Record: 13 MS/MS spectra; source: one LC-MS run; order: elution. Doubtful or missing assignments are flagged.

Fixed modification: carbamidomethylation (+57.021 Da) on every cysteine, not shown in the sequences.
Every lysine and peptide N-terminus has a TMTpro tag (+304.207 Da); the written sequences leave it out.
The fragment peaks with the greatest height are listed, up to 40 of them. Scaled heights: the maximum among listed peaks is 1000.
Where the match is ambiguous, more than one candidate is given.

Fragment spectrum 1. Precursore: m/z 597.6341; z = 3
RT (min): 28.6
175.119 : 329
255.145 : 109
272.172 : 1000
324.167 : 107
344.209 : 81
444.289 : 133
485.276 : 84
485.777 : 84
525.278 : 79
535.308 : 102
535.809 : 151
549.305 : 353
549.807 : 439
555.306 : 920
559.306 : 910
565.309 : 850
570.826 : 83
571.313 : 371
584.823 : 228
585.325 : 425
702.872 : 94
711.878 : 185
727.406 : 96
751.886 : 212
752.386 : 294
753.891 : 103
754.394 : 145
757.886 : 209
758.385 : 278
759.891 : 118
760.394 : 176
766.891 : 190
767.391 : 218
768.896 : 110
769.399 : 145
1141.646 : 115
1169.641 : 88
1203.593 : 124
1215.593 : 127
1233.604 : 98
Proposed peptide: RPEGPGAQAPSS(ph)PR
Conf.: 0.85
Other candidates: RPEGPGAQAPS(ph)SPR (prob. 0.05)
Molecular formula: C66[13C]7H121N22[15N]2O26P; Calculated mass: 1789.8797 Da; Bonds covered: 6 of 13; Protein: Alpha-taxilin (TXLNA, P40222)
Assigned peaks, assuming the first:
y1: 175.119
y2: 272.172
b3^2: 344.209
b7^2: 485.276
b8^2: 549.305
b9^2: 584.823
y2-17: 255.145
y5-98: 525.278
b4-17: 727.406
b7^2 13C: 485.777
b8^2 13C: 549.807

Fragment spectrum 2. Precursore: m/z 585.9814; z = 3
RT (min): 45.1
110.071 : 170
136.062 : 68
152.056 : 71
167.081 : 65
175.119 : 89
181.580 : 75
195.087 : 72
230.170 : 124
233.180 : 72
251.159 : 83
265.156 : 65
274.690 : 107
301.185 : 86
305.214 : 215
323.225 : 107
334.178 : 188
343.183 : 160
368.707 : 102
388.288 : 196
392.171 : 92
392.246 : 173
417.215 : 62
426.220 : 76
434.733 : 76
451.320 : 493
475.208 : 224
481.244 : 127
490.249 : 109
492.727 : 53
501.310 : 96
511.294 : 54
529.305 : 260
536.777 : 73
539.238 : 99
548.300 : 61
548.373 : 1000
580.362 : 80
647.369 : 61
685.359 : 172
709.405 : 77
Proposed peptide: SHSS(ph)PSQIPK
Conf.: 0.75
Other candidates: SHS(ph)SPSQIPK (prob. 0.20)
Protein: Inactive tyrosine-protein kinase PEAK1 (PEAK1, Q9H792)
Assigned peaks, assuming the first:
y1: 451.320
y2: 548.373
y2^2: 274.690
b1: 392.246
b2: 529.305
b2^2: 265.156
b4^2: 392.171
b2-18: 511.294
b4-98: 685.359
b4-98^2: 343.183
b6-18^2: 475.208
b7-18^2: 539.238
a2: 501.310
H immonium: 110.071
cleaved tag: 305.214

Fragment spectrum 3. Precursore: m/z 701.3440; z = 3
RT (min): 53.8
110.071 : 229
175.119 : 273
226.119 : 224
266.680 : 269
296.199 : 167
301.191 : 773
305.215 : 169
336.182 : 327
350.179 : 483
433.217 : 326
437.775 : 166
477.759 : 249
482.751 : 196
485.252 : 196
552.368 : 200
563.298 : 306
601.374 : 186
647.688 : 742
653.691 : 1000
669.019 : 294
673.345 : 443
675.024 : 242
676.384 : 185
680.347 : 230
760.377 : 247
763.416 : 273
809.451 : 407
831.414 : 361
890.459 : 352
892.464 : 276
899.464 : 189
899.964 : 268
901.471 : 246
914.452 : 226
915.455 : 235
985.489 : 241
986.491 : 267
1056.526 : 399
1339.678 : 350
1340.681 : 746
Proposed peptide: ARS(ph)PSVAAM(ox)ASPQLCR
Conf.: 0.90
Molecular formula: C77[13C]7H146N25[15N]2O29PS2; Calculated mass: 2101.0134 Da; Bonds covered: 6 of 15; Protein: Isoform 2 of 3-mercaptopyruvate sulfurtransferase (MPST, P25325-2)
Assigned peaks:
y1: 175.119
y5: 673.345
y6: 760.377
y7: 831.414
b2^2: 266.680
b3^2: 350.179
y8-64: 914.452
y9-64: 985.489
y10-64: 1056.526
y13-64: 1339.678
b3-98: 601.374
b3-98^2: 301.191
b5-18^2: 433.217
b6-18^2: 482.751
cleaved tag: 305.215
y8-64 13C: 915.455
y9-64 13C: 986.491

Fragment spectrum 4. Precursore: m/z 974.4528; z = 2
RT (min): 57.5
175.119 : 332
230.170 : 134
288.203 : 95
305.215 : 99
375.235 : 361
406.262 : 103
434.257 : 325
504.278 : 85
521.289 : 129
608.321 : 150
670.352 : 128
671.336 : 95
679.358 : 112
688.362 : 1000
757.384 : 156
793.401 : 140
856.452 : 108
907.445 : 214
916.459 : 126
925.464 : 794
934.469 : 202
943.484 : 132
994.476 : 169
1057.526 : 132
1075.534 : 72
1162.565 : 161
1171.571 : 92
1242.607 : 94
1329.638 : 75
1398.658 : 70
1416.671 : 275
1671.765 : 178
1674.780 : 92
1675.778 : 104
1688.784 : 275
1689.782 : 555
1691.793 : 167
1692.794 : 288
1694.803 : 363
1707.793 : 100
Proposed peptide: ESSANNSVS(ph)PSESLR
Conf.: 0.99
Molecular formula: C69[13C]7H128N21[15N]2O34P; Calculated mass: 1946.8907 Da; Bonds covered: 12 of 14; Protein: Transducin-like enhancer protein 3 (TLE3, Q04726)
Assigned peaks:
y1: 175.119
y2: 288.203
y3: 375.235
y4: 504.278
y6: 688.362
b1: 434.257
b2: 521.289
b3: 608.321
b4: 679.358
b5: 793.401
b6: 907.445
b7: 994.476
y6-18: 670.352
y6-17: 671.336
y7-98: 757.384
y8-98: 856.452
y9-98: 943.484
y10-98: 1057.526
y11-98: 1171.571
y12-98: 1242.607
y13-98: 1329.638
y14-98: 1416.671
b8-18: 1075.534
b9-98: 1162.565
a1: 406.262
p-98^2: 925.464
cleaved tag: 305.215

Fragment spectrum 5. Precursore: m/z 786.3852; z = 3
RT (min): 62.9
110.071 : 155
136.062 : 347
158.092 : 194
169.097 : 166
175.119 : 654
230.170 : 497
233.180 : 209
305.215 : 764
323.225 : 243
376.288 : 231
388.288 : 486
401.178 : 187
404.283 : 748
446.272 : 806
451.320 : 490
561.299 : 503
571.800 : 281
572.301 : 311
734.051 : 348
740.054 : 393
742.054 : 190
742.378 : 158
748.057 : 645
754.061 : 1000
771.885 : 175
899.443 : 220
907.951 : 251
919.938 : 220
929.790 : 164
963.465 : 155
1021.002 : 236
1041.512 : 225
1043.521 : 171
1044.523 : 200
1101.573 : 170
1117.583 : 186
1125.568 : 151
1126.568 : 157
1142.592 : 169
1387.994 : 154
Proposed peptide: VPTDREDS(ph)QRIDDLSAR
Conf.: 0.90
Molecular formula: C87[13C]7H159N28[15N]2O38P; Calculated mass: 2356.1345 Da; Bonds covered: 5 of 16; Protein: Semaphorin-4D (SEMA4D, Q92854)
Assigned peaks:
y1: 175.119
y4: 446.272
y5: 561.299
b1: 404.283
b7: 1117.583
y1-17: 158.092
y10-98: 1142.592
y10-98^2: 571.800
y13-98^2: 771.885
a1: 376.288
int(DRE): 401.178
cleaved tag: 305.215
y10-98^2 13C: 572.301

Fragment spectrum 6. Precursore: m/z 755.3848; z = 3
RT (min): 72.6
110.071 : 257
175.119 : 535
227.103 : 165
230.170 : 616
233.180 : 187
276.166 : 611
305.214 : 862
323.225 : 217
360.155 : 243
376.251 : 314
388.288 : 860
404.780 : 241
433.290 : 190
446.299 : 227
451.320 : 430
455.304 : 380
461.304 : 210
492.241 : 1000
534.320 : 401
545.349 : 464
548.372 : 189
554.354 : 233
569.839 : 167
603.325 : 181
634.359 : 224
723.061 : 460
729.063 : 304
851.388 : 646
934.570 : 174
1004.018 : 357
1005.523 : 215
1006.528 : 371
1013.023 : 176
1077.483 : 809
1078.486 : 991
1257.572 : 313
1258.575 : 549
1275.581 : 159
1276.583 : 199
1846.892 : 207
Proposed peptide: AKTPT(ph)PEPFDSETR
Conf.: 0.55
Other candidates: AKT(ph)PTPEPFDSETR (prob. 0.45)
Protein: Nuclear receptor-binding protein 2 (NRBP2, Q9NSY0)
Assigned peaks, assuming the first:
y1: 175.119
y2: 276.166
y4: 492.241
y7: 851.388
y9: 1077.483
b1: 376.251
b2^2: 404.780
b3^2: 455.304
y11-98: 1257.572
b3-18^2: 446.299
b5-98^2: 545.349
int(PFD): 360.155
cleaved tag: 305.214
y9 13C: 1078.486

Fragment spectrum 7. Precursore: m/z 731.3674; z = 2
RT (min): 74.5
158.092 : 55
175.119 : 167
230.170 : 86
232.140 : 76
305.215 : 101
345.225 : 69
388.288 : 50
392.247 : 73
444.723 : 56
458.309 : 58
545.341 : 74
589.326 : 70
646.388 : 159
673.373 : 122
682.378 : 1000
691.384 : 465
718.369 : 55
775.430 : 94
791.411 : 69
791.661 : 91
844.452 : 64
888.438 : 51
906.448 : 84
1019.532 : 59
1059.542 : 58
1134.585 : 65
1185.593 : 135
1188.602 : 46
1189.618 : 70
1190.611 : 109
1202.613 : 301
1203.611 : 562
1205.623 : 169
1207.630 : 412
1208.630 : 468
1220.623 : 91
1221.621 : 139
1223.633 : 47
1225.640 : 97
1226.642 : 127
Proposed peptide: SQS(ph)ETSLLGR
Conf.: 0.99
Molecular formula: C51[13C]7H102N15[15N]2O24P; Calculated mass: 1460.7197 Da; Bonds covered: 8 of 9; Protein: Dapper homolog 3 (DACT3, Q96B18)
Assigned peaks:
y1: 175.119
y2: 232.140
y3: 345.225
y4: 458.309
y5: 545.341
y6: 646.388
y7: 775.430
b1: 392.247
y1-17: 158.092
y8-98: 844.452
b3-98: 589.326
b4-98: 718.369
b6-98: 906.448
b7-98: 1019.532
p-98^2: 682.378
cleaved tag: 305.215

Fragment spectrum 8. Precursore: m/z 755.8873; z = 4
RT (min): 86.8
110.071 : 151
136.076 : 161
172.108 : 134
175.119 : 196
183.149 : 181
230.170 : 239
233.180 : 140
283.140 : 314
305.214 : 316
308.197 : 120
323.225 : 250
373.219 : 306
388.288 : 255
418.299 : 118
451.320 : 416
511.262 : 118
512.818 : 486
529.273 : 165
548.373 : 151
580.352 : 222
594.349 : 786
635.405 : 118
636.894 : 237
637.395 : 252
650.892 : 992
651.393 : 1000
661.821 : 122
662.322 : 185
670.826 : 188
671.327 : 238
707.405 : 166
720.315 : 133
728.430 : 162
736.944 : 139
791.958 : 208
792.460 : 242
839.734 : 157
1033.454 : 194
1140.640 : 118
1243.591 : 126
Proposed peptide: TGKEYIPGQPPLSQSSDSS(ph)PTR
Conf.: 0.65
Other candidates: TGKEYIPGQPPLSQSSDS(ph)SPTR (prob. 0.20); something else (prob. 0.15)
Assigned peaks, assuming the first:
y1: 175.119
y3: 373.219
b4^2: 512.818
b5^2: 594.349
b6^2: 650.892
b9^2: 791.958
y5-98: 529.273
y10-98: 1033.454
y12-98: 1243.591
y13-98^2: 670.826
int(PGQ): 283.140
int(PPL): 308.197
Y immonium: 136.076
cleaved tag: 305.214
b6^2 13C: 651.393
y13-98^2 13C: 671.327
b9^2 13C: 792.460

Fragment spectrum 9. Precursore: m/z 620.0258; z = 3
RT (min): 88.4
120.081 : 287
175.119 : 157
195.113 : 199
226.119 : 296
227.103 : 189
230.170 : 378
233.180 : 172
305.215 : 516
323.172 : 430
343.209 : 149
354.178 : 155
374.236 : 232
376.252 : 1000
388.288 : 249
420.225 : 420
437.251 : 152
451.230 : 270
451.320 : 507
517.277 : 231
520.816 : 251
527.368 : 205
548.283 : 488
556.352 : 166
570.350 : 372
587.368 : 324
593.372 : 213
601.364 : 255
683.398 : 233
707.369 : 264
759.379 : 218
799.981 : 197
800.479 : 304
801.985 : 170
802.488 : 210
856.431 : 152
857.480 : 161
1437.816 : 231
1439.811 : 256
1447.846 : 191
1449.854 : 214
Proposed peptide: AVEAY(ph)GKK
Conf.: 0.90
Molecular formula: C63[13C]21H140N13[15N]6O24P; Calculated mass: 1857.0583 Da; Bonds covered: 2 of 7; Protein: Delta-sarcoglycan (SGCD, Q92629)
Assigned peaks:
y1: 451.320
b1: 376.252
p-98^3: 587.368
cleaved tag: 305.215

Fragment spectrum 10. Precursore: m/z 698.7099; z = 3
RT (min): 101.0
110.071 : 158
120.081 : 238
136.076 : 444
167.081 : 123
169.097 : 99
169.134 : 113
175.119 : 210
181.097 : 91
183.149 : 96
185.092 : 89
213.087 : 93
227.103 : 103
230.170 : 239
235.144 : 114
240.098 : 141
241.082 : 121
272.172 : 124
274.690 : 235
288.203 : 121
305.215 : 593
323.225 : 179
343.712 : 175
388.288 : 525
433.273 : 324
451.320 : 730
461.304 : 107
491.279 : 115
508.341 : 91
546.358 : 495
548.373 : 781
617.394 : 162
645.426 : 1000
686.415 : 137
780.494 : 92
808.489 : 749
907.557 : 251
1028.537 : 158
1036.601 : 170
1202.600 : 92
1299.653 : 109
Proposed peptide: QLVYVEQAGSS(ph)PK
Conf.: 0.95
Other candidates: QLVYVEQAGS(ph)SPK (prob. 0.05)
Molecular formula: C78[13C]14H151N18[15N]4O30P; Calculated mass: 2093.1055 Da; Bonds covered: 8 of 12; Protein: Rho GTPase-activating protein 39 (ARHGAP39, Q9C0H5)
Assigned peaks, assuming the first:
y1: 451.320
y2: 548.373
y2^2: 274.690
b1: 433.273
b2: 546.358
b3: 645.426
b4: 808.489
b5: 907.557
b6: 1036.601
y3-98: 617.394
a4: 780.494
Y immonium: 136.076
cleaved tag: 305.215

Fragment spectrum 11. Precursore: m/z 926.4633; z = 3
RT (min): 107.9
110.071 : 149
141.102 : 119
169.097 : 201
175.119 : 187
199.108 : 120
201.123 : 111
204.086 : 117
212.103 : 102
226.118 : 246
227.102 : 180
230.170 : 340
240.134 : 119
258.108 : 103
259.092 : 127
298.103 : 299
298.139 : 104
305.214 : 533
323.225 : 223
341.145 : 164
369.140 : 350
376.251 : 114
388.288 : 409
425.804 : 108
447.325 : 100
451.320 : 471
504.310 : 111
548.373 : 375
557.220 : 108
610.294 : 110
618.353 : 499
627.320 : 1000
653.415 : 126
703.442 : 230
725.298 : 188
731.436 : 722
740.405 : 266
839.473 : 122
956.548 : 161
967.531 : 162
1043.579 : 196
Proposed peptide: AQNLPQSPENTDLQVIPGS(ph)QTR
Conf.: 0.55
Other candidates: AQNLPQSPENTDLQVIPGSQT(ph)R (prob. 0.45)
Protein: Metal transporter CNNM3 (CNNM3, Q8NE01)
Assigned peaks, assuming the first:
y1: 175.119
y6: 725.298
b1: 376.251
b2: 504.310
b3: 618.353
b4: 731.436
b6: 956.548
b7: 1043.579
y6-98: 627.320
y7-98: 740.405
y8-98: 839.473
y9-98: 967.531
a4: 703.442
int(PEN): 341.145
int(PENTD): 557.220
cleaved tag: 305.214

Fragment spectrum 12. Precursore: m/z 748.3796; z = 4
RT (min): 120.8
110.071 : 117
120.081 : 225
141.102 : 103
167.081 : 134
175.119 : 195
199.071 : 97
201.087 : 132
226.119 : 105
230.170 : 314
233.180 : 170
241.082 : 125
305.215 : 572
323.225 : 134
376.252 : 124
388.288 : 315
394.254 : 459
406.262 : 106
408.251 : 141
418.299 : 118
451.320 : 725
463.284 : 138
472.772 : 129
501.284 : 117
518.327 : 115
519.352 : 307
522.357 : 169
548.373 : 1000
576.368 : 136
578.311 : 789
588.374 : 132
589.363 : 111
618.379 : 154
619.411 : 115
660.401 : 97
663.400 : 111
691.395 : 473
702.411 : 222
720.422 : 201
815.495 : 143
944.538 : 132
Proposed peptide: ASLGS(ph)LEGEAEAEASS(ph)PKGK
Conf.: 0.70
Other candidates: ASLGS(ph)LEGEAEAEAS(ph)SPKGK (prob. 0.20)
Protein: Neuroblast differentiation-associated protein AHNAK (AHNAK, Q09666)
Assigned peaks, assuming the first:
y1: 451.320
y4^2: 519.352
b1: 376.252
b2: 463.284
b3: 576.368
b5-98: 702.411
b6-98: 815.495
b7-98: 944.538
a3: 548.373
cleaved tag: 305.215

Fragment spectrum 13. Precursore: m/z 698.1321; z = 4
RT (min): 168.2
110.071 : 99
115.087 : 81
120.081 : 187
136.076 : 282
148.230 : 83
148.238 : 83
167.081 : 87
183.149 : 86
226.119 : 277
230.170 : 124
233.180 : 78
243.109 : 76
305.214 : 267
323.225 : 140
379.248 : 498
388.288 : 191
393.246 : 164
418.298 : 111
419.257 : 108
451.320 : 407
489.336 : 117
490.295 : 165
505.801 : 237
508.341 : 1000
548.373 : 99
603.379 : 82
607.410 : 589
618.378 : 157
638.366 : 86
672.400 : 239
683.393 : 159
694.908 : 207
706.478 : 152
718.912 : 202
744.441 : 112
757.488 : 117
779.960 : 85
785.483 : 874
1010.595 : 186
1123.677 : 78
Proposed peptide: NAIS(ph)LPQLNQAAYDSLVVGK
Conf.: 0.99
Molecular formula: C109[13C]14H204N27[15N]4O39P; Calculated mass: 2788.5021 Da; Bonds covered: 7 of 19; Protein: Cdc42 effector protein 1 (CDC42EP1, Q00587)
Assigned peaks:
y1: 451.320
y2: 508.341
y3: 607.410
y4: 706.478
b1: 419.257
b2: 490.295
b3: 603.379
y11-18^2: 718.912
b4-98: 672.400
b5-98: 785.483
b7-98: 1010.595
b8-98: 1123.677
int(PQ): 226.119
int(NQ): 243.109
Y immonium: 136.076
cleaved tag: 305.214

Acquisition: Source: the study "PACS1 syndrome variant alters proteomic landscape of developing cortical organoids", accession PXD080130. Biological source: Homo sapiens. Sample details: material: cortical organoids. The protein sample was treated with trypsin for digestion. Instrument = Orbitrap Fusion Lumos; fragmentation = HCD.